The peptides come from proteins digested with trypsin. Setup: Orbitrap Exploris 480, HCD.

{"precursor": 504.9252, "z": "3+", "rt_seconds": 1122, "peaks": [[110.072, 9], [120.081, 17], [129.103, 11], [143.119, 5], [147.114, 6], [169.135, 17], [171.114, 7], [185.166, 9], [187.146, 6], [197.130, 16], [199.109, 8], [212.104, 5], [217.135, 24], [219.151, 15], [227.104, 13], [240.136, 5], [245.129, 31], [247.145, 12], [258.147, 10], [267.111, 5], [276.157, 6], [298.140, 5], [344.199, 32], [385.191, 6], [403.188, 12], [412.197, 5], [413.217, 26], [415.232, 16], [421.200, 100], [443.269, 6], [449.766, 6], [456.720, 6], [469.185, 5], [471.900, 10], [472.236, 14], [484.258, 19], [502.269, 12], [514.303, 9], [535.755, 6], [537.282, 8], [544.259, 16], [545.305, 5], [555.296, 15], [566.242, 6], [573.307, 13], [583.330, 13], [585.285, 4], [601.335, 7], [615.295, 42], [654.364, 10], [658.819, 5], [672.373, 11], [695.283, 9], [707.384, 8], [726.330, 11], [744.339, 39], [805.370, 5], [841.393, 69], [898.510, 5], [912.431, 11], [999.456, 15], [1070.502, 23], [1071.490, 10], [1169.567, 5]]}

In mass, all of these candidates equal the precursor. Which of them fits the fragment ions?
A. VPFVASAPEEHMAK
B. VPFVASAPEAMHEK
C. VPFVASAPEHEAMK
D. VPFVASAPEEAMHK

B, namely VPFVASAPEAMHEK.

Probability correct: 0.98
Matched peaks: 147.114 = y1; 276.157 = y2; 413.217 = y3; 544.259 = y4; 615.295 = y5; 744.339 = y6; 841.393 = y7; 421.200 = y7^2; 912.431 = y8; 456.720 = y8^2; 999.456 = y9; 1070.502 = y10; 535.755 = y10^2; 1169.567 = y11; 585.285 = y11^2; 658.819 = y12^2; 471.900 = y13^3; 197.130 = b2; 344.199 = b3; 443.269 = b4; 514.303 = b5; 601.335 = b6; 672.373 = b7; 129.103 = y1-H2O; 258.147 = y2-H2O; 726.330 = y6-H2O; 412.197 = y7-H2O^2; 583.330 = b6-H2O; 654.364 = b7-H2O; 169.135 = a2; 143.119 = internal-VA-CO; 171.114 = internal-VA; 199.109 = internal-PE-CO; 217.135 = internal-PF-CO; 219.151 = internal-FV-CO; 227.104 = internal-PE; 245.129 = internal-PF; 247.145 = internal-FV; 267.111 = internal-HE; 298.140 = internal-APE; 469.185 = internal-EAMH; 502.269 = internal-PFVAS; 566.242 = internal-PEAMH; 573.307 = internal-PFVASA; 695.283 = internal-PEAMHE; 110.072 = immonium H; 120.081 = immonium F; 472.236 = y13^3 iso1